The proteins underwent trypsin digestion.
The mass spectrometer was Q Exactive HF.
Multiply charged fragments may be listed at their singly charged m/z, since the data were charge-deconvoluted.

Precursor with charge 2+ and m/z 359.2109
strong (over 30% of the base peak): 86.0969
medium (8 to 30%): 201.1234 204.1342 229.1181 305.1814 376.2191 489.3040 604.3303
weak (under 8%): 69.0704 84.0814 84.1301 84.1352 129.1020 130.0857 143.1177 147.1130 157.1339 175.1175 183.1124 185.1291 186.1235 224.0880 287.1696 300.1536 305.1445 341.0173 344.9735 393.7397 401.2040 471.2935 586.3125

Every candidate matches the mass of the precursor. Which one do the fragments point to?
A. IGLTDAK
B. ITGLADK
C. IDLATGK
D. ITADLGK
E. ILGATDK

Which one? C, IDLATGK.

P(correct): 99%
Annotation: 84.0814 -> imm K-NH3, 86.0969 -> imm L/I, 129.1020 -> y1-H2O, 130.0857 -> y1-NH3, 147.1130 -> y1, 157.1339 -> internal LA-CO, 185.1291 -> internal LA, 186.1235 -> y2-H2O, 201.1234 -> a2, 204.1342 -> y2, 229.1181 -> b2, 287.1696 -> y3-H2O, 300.1536 -> internal DLA, 305.1814 -> y3, 376.2191 -> y4, 401.2040 -> internal DLAT, 471.2935 -> y5-H2O, 489.3040 -> y5, 604.3303 -> y6